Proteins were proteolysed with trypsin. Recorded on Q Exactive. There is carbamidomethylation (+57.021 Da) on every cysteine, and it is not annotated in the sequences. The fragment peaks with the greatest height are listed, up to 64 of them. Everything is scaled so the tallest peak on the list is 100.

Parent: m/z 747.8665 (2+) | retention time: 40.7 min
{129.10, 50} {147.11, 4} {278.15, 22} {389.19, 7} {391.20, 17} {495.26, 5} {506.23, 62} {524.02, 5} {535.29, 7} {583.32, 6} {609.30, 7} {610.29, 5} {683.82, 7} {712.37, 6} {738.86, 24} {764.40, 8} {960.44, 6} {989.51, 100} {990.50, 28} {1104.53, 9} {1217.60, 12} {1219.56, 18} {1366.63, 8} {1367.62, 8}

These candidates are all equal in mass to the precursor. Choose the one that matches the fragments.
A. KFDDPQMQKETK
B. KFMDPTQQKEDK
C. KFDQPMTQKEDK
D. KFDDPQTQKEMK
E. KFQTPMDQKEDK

Answer: D
b and y ion matches: 11 for A, 6 for B, 7 for C, 16 for D and 6 for E.

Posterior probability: 99%
Marked peaks:
* 129.10 = y1-H2O
* 147.11 = y1
* 278.15 = y2
* 389.19 = y3-H2O
* 391.20 = b3
* 495.26 = y8^2+
* 506.23 = b4
* 535.29 = y4
* 583.32 = int(PQTQK)
* 609.30 = b10^2+
* 610.29 = y10^2+
* 683.82 = y11^2+
* 738.86 = p-H2O^2+
* 764.40 = y6
* 960.44 = b8
* 989.51 = y8
* 1104.53 = y9
* 1217.60 = b10
* 1219.56 = y10
* 1366.63 = y11